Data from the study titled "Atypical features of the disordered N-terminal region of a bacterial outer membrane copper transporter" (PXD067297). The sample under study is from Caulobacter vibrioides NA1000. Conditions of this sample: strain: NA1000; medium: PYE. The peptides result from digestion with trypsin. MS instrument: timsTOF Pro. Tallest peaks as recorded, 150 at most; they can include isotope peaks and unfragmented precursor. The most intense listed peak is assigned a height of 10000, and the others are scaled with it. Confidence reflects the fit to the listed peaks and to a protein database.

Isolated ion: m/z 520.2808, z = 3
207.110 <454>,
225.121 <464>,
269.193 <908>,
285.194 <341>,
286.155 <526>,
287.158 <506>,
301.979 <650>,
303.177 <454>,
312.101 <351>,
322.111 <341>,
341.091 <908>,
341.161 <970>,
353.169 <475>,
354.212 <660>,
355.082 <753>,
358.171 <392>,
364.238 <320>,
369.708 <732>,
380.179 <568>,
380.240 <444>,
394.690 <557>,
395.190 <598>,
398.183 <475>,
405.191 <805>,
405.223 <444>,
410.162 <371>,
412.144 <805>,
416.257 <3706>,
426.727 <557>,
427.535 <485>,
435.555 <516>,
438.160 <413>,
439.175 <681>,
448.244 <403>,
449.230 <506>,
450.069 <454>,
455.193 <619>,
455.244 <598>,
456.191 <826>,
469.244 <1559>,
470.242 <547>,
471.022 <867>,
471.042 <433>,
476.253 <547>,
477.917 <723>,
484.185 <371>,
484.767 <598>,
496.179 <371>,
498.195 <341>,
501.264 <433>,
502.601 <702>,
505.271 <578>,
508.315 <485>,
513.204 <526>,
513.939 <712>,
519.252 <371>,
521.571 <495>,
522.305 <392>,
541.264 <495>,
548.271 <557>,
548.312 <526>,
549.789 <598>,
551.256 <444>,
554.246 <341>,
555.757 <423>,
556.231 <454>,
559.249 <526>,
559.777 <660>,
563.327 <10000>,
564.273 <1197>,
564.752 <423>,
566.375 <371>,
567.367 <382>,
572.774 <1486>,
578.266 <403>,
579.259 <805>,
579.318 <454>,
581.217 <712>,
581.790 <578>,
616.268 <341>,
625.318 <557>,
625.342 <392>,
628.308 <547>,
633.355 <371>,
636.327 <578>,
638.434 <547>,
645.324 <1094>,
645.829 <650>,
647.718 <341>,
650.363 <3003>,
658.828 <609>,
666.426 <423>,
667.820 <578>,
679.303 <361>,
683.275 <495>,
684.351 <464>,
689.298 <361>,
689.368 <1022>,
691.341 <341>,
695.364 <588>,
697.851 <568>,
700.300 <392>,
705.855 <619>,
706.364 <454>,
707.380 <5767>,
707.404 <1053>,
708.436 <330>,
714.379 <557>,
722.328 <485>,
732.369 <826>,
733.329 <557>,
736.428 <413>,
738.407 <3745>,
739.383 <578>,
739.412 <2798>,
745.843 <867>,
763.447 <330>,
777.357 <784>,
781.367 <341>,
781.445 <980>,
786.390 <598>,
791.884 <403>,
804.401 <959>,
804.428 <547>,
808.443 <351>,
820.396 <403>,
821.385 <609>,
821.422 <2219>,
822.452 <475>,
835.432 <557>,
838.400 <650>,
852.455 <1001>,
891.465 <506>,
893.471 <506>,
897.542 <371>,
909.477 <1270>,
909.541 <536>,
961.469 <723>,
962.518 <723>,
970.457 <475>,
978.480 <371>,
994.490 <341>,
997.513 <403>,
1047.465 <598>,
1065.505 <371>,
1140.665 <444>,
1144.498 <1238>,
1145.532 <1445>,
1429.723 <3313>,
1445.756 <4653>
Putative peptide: LGVKPAGDNGSFLQR (prob. 99%)
Molecular formula: C68H111N21O21 | Monoisotopic mass: 1557.8263 Da | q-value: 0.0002 | Protein's organism: Caulobacter vibrioides | Neutral mass: 1557.821 Da | Specificity: one end was not made by the enzyme | Residues whose order the peaks leave open: G2-V3, K4-D8, Q14-R15
Annotated peaks:
ion	m/z
y2-NH3	286.155
y2	303.177
internal KPAG	354.212
b8++	369.708
y3	416.257
b9++	426.727
b10++	455.244
y4	563.327
y11-NH3++	572.774
y12-H2O++	636.327
y12++	645.324
y12++ 13C	645.829
y5	650.363
b14-NH3++	684.351
y6-H2O	689.368
y6	707.380
y14-H2O++	714.379
b8	738.407
b8 13C	739.412
y7-NH3	804.401
y7	821.422
b9-NH3	835.432
b9	852.455
b10-H2O	891.465
b10	909.477
b11-H2O	978.480
y10-NH3	1047.465
y14	1445.756